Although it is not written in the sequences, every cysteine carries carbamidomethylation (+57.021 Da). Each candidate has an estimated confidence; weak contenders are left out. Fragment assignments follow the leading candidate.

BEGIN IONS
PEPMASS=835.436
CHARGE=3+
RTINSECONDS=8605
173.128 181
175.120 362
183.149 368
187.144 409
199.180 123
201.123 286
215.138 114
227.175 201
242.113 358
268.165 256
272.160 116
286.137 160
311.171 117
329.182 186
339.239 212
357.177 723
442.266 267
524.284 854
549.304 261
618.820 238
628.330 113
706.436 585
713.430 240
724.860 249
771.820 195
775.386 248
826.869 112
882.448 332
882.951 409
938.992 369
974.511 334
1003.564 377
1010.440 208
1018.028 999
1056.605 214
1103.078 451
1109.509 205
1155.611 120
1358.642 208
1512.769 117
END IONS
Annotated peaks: y1 = 175.120 | y4 = 524.284 | y10^2 = 618.820 | y12^2 = 724.860 | y13^2 = 775.386 | y15^2 = 882.448 | y16^2 = 938.992 | y17^2 = 974.511 | y18^2 = 1018.028 | y20^2 = 1103.078 | b4 = 357.177 | b7 = 628.330 | a3 = 272.160 | a4 = 329.182 | IS-CO internal = 173.128 | LT-CO internal = 187.144 | IS internal = 201.123 | LT internal = 215.138 | y15^2 13C = 882.951
Proposed sequence: ADIGISALTITPDRENVVDFTTR - confident, 99%
Modified residues: none
Monoisotopic mass: 2503.2918 Da
Intensity explained: 59%
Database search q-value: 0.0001
Protein match: Glutamate receptor ionotropic, delta-2 (Grid2, Q61625)
Position in protein: 517-539
Neutral mass: 2503.286 Da

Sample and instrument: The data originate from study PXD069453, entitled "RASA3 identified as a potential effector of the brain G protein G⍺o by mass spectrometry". Biological source: Mus musculus. The enzyme used for digestion was trypsin. For these measurements the instrument was Q Exactive Plus.